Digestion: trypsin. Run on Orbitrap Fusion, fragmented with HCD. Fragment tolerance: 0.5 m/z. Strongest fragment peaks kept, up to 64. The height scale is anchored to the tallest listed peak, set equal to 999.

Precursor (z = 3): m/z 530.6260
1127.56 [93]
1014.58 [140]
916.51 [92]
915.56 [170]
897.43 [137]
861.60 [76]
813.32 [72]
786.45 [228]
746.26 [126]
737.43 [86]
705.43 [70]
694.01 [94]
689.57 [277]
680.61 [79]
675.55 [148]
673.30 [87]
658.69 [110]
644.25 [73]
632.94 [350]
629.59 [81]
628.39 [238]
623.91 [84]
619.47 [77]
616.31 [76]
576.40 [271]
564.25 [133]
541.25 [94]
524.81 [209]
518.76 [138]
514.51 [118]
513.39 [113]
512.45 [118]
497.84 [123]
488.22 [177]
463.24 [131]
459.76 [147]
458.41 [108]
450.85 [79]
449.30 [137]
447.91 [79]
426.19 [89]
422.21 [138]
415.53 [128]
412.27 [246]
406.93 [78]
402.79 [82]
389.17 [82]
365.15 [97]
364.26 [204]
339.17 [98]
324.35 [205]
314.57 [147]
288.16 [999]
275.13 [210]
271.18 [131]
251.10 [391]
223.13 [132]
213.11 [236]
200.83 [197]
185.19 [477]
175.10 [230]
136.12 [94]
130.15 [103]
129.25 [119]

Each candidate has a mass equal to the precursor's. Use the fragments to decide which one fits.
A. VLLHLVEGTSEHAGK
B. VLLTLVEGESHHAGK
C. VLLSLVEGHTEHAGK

Option A, VLLHLVEGTSEHAGK. The b and y ion matches total 25 for A, 8 for B and 11 for C.

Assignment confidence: near certain, 99%
Interpreted peaks:
mz,ion
275.13,y3
412.27,y4
541.25,y5
271.18,y5++
628.39,y6
786.45,y8
915.56,y9
458.41,y9++
1014.58,y10
339.17,y10+++
1127.56,y11
564.25,y11++
632.94,y12++
689.57,y13++
746.26,y14++
213.11,b2
576.40,b5
675.55,b6
402.79,b7++
861.60,b8
658.69,b12++
694.01,b13++
897.43,y9-H2O
680.61,y13-H2O++
185.19,a2
463.24,b4 or b13+++
524.81,p-H2O+++
629.59,y6 isotope
916.51,y9 isotope